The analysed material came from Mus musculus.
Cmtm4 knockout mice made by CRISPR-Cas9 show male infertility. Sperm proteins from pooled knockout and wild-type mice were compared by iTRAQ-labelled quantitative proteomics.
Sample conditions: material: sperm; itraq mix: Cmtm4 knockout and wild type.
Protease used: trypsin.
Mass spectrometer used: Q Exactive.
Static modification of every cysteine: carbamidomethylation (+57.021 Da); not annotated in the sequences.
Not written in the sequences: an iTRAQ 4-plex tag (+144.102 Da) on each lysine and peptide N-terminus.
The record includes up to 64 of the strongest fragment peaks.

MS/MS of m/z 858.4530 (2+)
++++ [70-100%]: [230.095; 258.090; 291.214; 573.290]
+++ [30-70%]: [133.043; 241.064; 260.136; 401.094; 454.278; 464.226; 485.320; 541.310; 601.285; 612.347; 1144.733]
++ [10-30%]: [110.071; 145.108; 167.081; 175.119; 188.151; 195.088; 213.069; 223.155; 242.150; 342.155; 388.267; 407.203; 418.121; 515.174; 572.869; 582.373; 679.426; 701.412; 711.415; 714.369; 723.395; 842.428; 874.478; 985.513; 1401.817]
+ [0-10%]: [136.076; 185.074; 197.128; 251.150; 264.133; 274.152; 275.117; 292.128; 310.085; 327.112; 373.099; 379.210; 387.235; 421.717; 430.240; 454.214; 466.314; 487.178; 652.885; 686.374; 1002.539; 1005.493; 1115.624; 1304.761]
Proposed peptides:
  DFGHIQYVASYK: almost certain, 99%
Formula: C75[13C]6H118N18[15N]2O21; Monoisotopic mass: 1714.8922 Da; Precursor error: -0.5 ppm; Share of listed intensity explained: 45%; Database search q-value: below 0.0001; Protein match: Lactadherin (Mfge8, P21956); Protein positions: 387-398; Residues the ladder does not order: none
Fragment annotation: 291.214 = y1+; 454.278 = y2+; 541.310 = y3+; 612.347 = y4+; 711.415 = y5+; 874.478 = y6+; 1002.539 = y7+; 1115.624 = y8+; 260.136 = b1+; 407.203 = b2+; 464.226 = b3+; 601.285 = b4+; 714.369 = b5+; 842.428 = b6+; 421.717 = b6++; 1005.493 = b7+; 985.513 = y7-NH3+; 379.210 = a2+; 573.290 = a4+; 686.374 = a5+; 342.155 = FGH internal; 110.071 = Imm-H; 136.076 = Imm-Y; 145.108 = whole tag